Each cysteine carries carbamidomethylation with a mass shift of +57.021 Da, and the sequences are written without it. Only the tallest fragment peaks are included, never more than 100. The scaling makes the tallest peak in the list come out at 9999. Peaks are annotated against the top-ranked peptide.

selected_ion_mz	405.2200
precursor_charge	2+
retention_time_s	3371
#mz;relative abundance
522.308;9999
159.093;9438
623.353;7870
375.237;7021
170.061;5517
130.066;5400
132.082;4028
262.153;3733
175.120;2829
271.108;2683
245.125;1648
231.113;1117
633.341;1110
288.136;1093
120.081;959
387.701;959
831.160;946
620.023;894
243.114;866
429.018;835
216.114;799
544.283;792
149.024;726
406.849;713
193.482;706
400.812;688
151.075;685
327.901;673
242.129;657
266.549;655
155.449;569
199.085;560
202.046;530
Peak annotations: y1+ +R = 175.120; y2+ +S = 262.153; y3+ +L = 375.237; y4+ +F = 522.308; y5+ +T = 623.353; b2+ +WT = 288.136; y2-NH3+ = 245.125; immonium F = 120.081; immonium W = 159.093
Candidates:
1) WTFLSR | 0.99
Chemical formula: C39H56N10O9
Theoretical neutral mass: 808.4232 Da
Precursor mass error: +2.8 ppm
Explained intensity: 57%
Backbone bonds with an ion: 5 of 5
Neutral mass: 808.425 Da

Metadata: The sample comes from Homo sapiens. How were the ions fragmented? By HCD.